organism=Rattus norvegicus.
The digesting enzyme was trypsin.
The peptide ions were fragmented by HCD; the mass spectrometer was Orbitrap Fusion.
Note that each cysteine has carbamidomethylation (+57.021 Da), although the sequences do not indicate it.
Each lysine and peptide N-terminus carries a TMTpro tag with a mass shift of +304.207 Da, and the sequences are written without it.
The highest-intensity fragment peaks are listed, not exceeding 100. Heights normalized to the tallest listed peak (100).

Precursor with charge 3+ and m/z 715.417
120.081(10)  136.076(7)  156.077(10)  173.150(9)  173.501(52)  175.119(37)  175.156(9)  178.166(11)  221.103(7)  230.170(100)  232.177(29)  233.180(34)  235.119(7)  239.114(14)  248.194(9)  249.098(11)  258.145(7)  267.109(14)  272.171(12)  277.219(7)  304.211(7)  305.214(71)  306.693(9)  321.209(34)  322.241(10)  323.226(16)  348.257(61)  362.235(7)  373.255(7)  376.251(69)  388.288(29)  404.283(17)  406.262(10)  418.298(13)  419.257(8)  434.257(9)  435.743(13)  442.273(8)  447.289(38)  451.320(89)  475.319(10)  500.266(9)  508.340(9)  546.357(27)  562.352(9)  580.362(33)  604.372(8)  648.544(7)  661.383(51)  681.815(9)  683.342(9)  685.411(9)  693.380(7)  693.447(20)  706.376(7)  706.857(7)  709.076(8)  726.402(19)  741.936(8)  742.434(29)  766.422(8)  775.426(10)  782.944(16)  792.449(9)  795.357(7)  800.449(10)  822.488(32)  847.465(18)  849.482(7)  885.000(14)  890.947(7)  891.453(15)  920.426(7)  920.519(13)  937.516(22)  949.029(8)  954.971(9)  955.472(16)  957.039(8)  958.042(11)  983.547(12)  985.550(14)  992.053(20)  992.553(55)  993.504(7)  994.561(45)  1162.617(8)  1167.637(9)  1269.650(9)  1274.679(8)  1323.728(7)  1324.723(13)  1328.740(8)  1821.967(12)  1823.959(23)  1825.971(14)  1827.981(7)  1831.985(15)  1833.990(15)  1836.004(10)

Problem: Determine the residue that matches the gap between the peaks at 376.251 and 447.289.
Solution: The residue mass of alanine (A) is 71.037, which matches the gap of 71.038.

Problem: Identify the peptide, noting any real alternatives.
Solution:
1. AAVDNKDELEK (very high)

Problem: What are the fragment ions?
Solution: y1 +K = 451.320; y2 +E = 580.362; y3 +L = 693.447; y4 +E = 822.488; y5 +D = 937.516; y6++ +K = 685.411; y7++ +N = 742.434; y9++ +VD = 849.482; y10++ +A = 885.000; b1 +A = 376.251; b2 +A = 447.289; b3 +V = 546.357; b4 +D = 661.383; b5 +N = 775.426; b6++ +K = 604.372; b8++ +DE = 726.402; b9++ +L = 782.944; b10++ +E = 847.465; y2-H2O = 562.352; a1 = 348.257; cleaved tag = 305.214